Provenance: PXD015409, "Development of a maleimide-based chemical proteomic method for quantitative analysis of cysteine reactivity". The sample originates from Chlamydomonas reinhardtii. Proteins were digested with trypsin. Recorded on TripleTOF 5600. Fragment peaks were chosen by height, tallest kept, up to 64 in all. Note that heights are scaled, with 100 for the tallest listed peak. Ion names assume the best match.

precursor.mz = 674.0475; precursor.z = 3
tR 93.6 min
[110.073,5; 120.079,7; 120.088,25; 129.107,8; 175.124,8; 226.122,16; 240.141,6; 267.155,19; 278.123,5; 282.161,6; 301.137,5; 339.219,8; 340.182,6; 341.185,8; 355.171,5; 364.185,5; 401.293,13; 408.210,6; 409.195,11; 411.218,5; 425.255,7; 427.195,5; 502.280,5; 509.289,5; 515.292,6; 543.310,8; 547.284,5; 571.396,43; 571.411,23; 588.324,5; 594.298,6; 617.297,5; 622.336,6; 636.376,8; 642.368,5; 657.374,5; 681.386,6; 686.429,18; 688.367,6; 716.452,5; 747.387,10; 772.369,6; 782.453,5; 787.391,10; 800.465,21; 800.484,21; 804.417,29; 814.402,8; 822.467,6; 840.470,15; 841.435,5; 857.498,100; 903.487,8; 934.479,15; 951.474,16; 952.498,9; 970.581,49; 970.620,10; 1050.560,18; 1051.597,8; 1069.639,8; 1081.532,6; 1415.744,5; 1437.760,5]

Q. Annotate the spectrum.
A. 175.124: y1 +R | 401.293: y3 +LL | 571.396: y5 +GI | 686.429: y6 +D | 800.465: y7 +N | 857.498: y8 +G | 970.581: y9 +L | 1069.639: y10 +V | 409.195: b3 +FFN | 747.387: b6 +PQL | 804.417: b7 +G | 951.474: b8 +F | 1050.560: b9 +V | 782.453: y7-H2O | 840.470: y8-NH3 | 787.391: b7-NH3 | 267.155: a2 | 226.122: int. PQ | 642.368: int. PQLGFV | 120.079: immonium F

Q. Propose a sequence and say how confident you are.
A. FFNPQLGFVLGNDGILLR [very strong, 99%]

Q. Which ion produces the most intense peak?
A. The ion observed at m/z 857.498 is y8. It represents the last 8 residues (GNDGILLR), charge 1+.